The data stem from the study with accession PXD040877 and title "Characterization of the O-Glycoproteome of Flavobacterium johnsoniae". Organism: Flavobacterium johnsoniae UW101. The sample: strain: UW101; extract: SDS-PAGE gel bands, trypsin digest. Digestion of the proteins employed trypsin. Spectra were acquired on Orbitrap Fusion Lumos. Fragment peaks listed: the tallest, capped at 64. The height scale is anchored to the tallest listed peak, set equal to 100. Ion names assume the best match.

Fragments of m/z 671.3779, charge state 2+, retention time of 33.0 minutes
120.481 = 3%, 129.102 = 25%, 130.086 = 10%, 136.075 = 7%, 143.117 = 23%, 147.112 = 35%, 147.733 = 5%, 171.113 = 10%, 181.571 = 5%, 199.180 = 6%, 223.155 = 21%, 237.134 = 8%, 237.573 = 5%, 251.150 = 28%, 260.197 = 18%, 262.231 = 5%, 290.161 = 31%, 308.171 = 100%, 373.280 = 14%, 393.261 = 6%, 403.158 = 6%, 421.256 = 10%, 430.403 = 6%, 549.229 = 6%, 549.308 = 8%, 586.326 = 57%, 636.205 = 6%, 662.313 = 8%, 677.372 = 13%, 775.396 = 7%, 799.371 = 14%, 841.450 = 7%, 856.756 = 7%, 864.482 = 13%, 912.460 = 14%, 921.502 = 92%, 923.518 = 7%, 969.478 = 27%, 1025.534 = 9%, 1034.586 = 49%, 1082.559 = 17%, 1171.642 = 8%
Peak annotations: {"147.11": "y1", "260.20": "y2", "373.28": "y3", "864.48": "y7", "921.50": "y8", "1034.59": "y9", "1171.64": "y10", "586.33": "y10++", "171.11": "b2", "308.17": "b3", "421.26": "b4", "549.31": "b6", "677.37": "b7", "969.48": "b9", "1082.56": "b10", "129.10": "y1-H2O", "130.09": "y1-NH3", "290.16": "b3-H2O", "143.12": "a2", "393.26": "a4", "223.16": "internal HL-CO", "237.13": "internal VH", "251.15": "internal HL", "136.08": "imm Y"}
Call: AVHLGAQYELLK - 99%
Molecular formula: C62H100N16O17
Monoisotopic mass: 1340.7452 Da
Backbone bonds with an ion: 9 of 11
Stretches of unproven order: A1-V2, Y8-E9